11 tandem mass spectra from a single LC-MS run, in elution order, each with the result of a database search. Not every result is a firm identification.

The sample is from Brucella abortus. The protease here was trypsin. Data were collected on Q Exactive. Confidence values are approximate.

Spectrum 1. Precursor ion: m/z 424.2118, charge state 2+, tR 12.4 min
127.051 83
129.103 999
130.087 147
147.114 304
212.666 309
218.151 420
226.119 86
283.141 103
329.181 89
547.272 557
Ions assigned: {"y1 +K": 147.11, "y2 +A": 218.15, "y5 +AEE": 547.27, "y1-H2O": 129.10, "y1-NH3": 130.09, "y3-H2O": 329.18, "b3-H2O": 283.14}
Proposed peptides:
1. GDKAEEAK, 90%
Chemical formula: C34H58N10O15 | Calculated monoisotopic mass: 846.4083 Da | Residues whose order the peaks leave open: G1-K3, A4-E6

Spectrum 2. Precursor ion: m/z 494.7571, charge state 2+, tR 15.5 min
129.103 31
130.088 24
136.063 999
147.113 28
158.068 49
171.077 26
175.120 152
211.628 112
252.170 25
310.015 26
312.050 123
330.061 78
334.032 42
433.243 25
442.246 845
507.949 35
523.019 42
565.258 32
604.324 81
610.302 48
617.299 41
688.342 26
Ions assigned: nothing assigned
Proposed peptides: unknown

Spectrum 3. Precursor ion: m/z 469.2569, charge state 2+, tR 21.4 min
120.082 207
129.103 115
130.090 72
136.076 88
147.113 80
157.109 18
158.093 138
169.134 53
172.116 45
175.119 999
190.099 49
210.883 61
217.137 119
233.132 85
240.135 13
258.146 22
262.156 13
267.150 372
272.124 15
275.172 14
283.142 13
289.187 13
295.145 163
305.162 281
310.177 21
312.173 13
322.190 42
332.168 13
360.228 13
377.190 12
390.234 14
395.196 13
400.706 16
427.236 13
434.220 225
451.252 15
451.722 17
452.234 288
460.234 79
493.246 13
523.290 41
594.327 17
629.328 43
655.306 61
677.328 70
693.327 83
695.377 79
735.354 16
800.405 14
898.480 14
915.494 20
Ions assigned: nothing assigned
Proposed peptides: unknown

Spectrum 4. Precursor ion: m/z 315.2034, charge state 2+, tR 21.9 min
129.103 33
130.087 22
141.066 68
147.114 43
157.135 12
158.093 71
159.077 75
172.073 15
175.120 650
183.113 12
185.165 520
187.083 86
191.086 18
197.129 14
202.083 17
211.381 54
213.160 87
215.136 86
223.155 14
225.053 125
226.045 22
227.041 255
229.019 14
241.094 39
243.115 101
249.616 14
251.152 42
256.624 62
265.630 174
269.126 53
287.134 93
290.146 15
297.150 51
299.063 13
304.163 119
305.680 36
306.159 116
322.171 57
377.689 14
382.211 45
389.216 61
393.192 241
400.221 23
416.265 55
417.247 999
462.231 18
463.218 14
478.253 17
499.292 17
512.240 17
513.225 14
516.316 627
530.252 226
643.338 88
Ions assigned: nothing assigned
Proposed peptides: not identified

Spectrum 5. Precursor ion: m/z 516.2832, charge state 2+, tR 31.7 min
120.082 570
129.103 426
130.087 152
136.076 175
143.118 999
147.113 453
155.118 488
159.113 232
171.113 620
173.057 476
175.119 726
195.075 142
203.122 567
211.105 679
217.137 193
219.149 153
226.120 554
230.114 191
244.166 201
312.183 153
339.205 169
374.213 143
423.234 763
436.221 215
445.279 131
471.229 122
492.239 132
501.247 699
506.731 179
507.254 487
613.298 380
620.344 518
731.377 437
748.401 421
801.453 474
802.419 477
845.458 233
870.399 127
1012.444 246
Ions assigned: {"y1 +K": 147.11, "y4 +SAM": 436.22, "y5 +A": 507.25, "y6 +I": 620.34, "y7 +Q": 748.40, "y8 +P": 845.46, "y8++": 423.23, "y1-H2O": 129.10, "y1-NH3": 130.09, "y7-NH3": 731.38, "a2": 159.11, "internal ASA": 230.11, "internal PQI": 339.21}
Proposed peptides:
1. VSPQIASAMK, 98%
Chemical formula: C44H78N12O14S | Calculated monoisotopic mass: 1030.5481 Da | Residues whose order the peaks leave open: V1-S2, S7-M9

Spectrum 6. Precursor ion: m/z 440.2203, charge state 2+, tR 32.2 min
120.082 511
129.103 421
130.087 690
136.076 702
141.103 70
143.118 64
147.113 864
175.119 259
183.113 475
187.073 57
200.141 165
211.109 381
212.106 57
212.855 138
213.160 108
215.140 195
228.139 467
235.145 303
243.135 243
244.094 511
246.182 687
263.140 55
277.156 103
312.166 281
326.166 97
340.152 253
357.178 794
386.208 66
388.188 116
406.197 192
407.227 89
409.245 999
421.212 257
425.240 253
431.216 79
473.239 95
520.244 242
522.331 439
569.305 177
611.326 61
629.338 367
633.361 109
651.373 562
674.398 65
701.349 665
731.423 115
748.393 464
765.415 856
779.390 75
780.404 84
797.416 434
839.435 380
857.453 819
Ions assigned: nothing assigned
Proposed peptides: no confident match
Several fragments fit a peptide of similar m/z: LNEIYVK (2+, m/z 439.75): y1 147.11, y2 246.18, b3 357.18, y3 409.25, y4 522.33, y5 651.37, y6 765.42

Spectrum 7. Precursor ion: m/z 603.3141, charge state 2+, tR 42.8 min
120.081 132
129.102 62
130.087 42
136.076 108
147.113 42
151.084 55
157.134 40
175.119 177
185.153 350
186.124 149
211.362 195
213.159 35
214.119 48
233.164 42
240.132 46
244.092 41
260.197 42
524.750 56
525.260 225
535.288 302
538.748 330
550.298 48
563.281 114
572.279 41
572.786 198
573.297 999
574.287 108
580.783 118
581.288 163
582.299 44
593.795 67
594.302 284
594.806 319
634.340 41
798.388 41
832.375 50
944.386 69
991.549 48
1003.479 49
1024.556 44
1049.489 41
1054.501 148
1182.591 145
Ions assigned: nothing assigned
Proposed peptides: no confident match

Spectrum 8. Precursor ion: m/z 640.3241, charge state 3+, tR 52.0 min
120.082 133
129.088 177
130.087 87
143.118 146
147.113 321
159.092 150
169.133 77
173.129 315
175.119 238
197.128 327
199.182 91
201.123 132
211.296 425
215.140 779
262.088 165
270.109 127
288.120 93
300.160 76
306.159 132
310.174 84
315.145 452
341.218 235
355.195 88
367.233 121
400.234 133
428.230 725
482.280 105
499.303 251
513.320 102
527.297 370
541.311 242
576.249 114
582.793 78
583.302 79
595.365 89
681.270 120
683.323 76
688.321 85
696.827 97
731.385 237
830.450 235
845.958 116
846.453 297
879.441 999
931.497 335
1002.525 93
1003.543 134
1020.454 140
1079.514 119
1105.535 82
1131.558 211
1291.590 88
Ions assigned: nothing assigned
Proposed peptides: no peptide assigned

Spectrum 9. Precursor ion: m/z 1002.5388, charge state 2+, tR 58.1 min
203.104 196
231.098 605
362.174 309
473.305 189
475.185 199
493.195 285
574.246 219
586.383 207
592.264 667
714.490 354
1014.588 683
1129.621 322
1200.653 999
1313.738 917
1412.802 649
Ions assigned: nothing assigned
Proposed peptides: no confident match

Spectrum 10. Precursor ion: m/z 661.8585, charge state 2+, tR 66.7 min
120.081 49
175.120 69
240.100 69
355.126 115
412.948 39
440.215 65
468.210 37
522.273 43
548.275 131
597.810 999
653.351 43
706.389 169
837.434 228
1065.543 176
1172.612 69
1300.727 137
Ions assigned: nothing assigned
Proposed peptides: unassigned

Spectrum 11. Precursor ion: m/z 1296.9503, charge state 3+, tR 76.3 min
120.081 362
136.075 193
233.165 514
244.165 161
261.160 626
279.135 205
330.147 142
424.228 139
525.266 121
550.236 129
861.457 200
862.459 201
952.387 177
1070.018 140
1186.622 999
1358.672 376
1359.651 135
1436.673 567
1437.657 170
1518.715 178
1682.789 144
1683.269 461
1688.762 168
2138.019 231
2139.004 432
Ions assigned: nothing assigned
Proposed peptides: not identified